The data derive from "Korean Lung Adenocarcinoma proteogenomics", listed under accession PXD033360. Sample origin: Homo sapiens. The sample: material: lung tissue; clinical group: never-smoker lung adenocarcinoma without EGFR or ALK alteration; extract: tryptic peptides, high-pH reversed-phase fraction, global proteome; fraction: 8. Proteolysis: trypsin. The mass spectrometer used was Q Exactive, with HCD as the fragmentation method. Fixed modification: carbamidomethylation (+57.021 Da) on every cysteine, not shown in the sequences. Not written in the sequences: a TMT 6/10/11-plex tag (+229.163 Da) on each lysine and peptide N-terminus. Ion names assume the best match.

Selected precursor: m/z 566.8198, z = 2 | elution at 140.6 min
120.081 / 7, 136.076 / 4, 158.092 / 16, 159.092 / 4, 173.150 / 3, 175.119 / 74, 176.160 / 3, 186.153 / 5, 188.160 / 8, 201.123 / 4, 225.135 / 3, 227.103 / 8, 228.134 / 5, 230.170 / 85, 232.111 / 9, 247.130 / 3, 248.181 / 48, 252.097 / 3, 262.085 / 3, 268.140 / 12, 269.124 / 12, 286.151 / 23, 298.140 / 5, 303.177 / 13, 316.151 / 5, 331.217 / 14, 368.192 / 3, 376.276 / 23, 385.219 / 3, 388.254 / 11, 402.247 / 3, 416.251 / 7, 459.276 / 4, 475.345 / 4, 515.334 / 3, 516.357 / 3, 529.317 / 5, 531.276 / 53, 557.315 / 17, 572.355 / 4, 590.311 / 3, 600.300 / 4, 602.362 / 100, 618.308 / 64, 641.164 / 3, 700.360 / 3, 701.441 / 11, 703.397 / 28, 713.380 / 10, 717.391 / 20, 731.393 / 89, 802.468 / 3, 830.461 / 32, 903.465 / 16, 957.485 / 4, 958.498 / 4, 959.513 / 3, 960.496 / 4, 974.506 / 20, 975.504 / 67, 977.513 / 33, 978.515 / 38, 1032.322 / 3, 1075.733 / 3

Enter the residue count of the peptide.
It has 7 residues.

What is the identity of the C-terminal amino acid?
The residue is arginine (R).

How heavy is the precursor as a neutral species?
Mass (neutral) 1131.625 Da, computed as (m/z − 1.00728) × 2.

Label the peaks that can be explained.
158.092 -> y1-NH3, 159.092 -> Imm-W, 175.119 -> y1, 201.123 -> internal SL, 228.134 -> internal VQ, 230.170 -> intact tag, 286.151 -> y2-NH3, 298.140 -> internal DSL-H2O, 303.177 -> y2, 316.151 -> internal DSL, 385.219 -> y3-NH3, 388.254 -> a1, 402.247 -> y3, 416.251 -> b1, 515.334 -> y4, 531.276 -> b2, 590.311 -> a3, 600.300 -> b3-H2O, 602.362 -> y5, 618.308 -> b3, 700.360 -> y6-NH3, 703.397 -> a4, 713.380 -> b4-H2O, 717.391 -> y6, 731.393 -> b4, 802.468 -> a5, 830.461 -> b5

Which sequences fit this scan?
WDSLVQR (0.99)

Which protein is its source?
Utrophin (UTRN, P46939), residues 621 to 627.

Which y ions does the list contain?
y1, y2, y3, y4, y5 and y6.